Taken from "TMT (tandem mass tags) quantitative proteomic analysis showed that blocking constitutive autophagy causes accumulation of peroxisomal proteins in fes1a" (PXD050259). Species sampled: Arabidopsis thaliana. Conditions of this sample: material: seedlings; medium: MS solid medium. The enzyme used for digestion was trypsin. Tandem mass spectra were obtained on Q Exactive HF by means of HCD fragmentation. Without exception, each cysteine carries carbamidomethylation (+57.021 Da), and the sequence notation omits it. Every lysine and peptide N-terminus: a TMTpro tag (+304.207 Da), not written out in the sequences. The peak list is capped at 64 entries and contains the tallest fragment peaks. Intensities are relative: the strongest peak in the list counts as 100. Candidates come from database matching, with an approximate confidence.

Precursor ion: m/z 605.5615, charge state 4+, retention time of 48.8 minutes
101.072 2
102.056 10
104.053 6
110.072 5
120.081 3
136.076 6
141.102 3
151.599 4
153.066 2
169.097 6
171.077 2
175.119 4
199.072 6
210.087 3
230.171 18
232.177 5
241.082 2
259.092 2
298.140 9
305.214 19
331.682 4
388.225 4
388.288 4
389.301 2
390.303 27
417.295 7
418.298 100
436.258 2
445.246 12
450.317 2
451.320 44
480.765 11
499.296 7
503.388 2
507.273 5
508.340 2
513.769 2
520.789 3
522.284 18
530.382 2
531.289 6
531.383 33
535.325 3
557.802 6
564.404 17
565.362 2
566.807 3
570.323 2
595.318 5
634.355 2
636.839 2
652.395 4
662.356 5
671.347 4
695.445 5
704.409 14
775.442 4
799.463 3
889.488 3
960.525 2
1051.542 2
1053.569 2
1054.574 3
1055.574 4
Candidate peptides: {"GHYLNATAGTCEEM(+15.99)IK": "50%", "GHYLNATAGTCEEM(+15.99)LK": "50%"}
The sequence fits with Ile and with Leu.
Interpreted peaks for the leading candidate:
- 102.06: immonium E
- 104.05: immonium M
- 110.07: immonium H
- 136.08: immonium Y
- 305.21: whole tag
- 331.68: b3++
- 388.23: b4++
- 445.25: b5++
- 451.32: y1+
- 480.77: b6++
- 499.30: b2+
- 522.28: b7-H2O++
- 531.29: b7++
- 557.80: b8-H2O++
- 564.40: y2+
- 566.81: b8++
- 595.32: b9++
- 636.84: b10-H2O++
- 662.36: b3+
- 775.44: b4+
- 889.49: b5+
- 960.53: b6+